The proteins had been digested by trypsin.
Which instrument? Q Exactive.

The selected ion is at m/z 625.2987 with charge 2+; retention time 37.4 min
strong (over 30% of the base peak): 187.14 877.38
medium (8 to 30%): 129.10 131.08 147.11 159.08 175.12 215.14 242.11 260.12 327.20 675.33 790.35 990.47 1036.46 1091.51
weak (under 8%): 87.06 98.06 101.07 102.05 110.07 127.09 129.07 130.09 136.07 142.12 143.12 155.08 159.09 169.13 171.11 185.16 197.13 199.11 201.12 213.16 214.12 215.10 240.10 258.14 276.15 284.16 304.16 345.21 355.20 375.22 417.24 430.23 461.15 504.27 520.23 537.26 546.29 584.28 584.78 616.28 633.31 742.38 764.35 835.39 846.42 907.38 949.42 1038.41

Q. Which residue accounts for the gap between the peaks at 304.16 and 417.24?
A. Observed 113.08, residue mass 113.08, matched to leucine or isoleucine (L/I).

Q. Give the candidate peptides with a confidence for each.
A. SATISDEEIER
Conf.: confident
Other candidates: none

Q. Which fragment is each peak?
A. 102.05 = imm(E) | 131.08 = a2+ | 159.08 = b2+ | 175.12 = y1+ | 187.14 = int TI-CO | 197.13 = int TI-H2O | 201.12 = int IS | 215.14 = int TI | 242.11 = b3-H2O+ | 260.12 = b3+ | 304.16 = y2+ | 355.20 = b4-H2O+ | 417.24 = y3+ | 461.15 = int SDEE | 537.26 = y9-H2O++ | 546.29 = y4+ | 675.33 = y5+ | 790.35 = y6+ | 877.38 = y7+ | 990.47 = y8+ | 1091.51 = y9+

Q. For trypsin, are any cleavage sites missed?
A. None were missed.

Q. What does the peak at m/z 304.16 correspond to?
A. Ion: y2+. m/z: 304.16. Corresponds to the last 2 residues (ER), charge 1+.